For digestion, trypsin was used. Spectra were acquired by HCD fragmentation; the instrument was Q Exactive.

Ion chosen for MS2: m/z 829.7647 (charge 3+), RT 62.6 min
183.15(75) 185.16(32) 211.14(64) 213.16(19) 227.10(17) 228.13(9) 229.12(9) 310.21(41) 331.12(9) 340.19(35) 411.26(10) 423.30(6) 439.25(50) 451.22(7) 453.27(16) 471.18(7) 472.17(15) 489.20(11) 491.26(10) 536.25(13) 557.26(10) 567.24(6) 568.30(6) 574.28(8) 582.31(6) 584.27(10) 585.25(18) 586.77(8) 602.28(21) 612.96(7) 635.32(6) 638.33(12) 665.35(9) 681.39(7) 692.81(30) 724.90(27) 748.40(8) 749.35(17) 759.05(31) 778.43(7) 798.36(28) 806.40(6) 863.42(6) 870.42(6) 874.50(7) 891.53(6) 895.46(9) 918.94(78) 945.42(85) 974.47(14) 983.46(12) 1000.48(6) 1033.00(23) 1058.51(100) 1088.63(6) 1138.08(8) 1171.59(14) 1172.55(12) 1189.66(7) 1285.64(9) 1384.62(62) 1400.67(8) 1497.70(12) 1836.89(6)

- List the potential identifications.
  IVPIVEPEILPDGDHDLVTC(+57.02)QK [99%]

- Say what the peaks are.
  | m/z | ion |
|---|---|
| 918.94 | y16++ |
| 1384.62 | y12 |
| 439.25 | PIVE internal |
| 310.21 | b3 |
| 340.19 | PEI internal |
| 185.16 | a2 |
| 759.05 | y20+++ |
| 692.81 | y12++ |
| 1033.00 | y18++ |
| 213.16 | b2 |
| 749.35 | y13++ |
| 453.27 | PEIL internal |
| 974.47 | y17-H2O++ |
| 536.25 | y4 |
| 983.46 | y17++ |
| 1497.70 | y13 |
| 1172.55 | y10 |
| 665.35 | PIVEPE internal |
| 1138.08 | y20++ |
| 586.77 | y10++ |
| 748.40 | y6 |
| 863.42 | y7 |
| 1000.48 | y8 |
| 1836.89 | y16 |
| 635.32 | y5 |
| 423.30 | b4 |
| 870.42 | y15++ |